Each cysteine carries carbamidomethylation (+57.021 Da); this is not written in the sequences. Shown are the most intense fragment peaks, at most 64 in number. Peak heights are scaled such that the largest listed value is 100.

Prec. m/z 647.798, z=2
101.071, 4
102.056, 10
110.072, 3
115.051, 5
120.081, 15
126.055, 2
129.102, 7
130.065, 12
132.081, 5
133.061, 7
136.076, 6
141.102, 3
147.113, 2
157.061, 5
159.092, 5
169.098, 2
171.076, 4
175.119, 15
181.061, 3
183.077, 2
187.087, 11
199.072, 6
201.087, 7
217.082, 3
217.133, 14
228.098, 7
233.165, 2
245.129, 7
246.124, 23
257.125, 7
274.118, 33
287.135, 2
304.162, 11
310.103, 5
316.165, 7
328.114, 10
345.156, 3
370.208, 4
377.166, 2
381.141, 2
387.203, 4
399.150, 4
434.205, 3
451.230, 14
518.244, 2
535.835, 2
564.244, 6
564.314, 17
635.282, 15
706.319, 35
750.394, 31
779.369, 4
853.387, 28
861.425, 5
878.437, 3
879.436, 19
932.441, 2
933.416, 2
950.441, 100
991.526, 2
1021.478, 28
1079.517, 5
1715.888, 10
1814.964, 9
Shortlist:
#1 SWAPFAAMEER	almost certain, 99%
Cleavages seen: 8 of 10; Order not fixed by the main ion series: S1-W2, M8-E9
Matched peaks: 102.06: immonium E; 120.08: immonium F; 141.10: internal AP-CO; 159.09: immonium W; 169.10: internal AP; 175.12: y1; 217.13: internal PF-CO; 245.13: internal PF; 246.12: a2; 274.12: b2; 287.14: y2-NH3; 304.16: y2; 316.17: internal APF; 345.16: b3; 387.20: internal APFA; 518.24: internal PFAAM; 564.24: y4; 635.28: y5; 706.32: y6; 853.39: y7; 933.42: y8-NH3; 950.44: y8; 1021.48: y9
Looks chimeric with: ESEAEWLFER (2+), giving 217.08: b2; 451.23: y3; 564.31: y4; 750.39: y5; 879.44: y6; 1079.52: y8

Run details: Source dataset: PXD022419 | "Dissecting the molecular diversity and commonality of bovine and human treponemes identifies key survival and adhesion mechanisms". Sample conditions: organism: Treponema phagedenis; material: cell pellet. Proteolytic enzyme: trypsin. Data acquired on Q Exactive.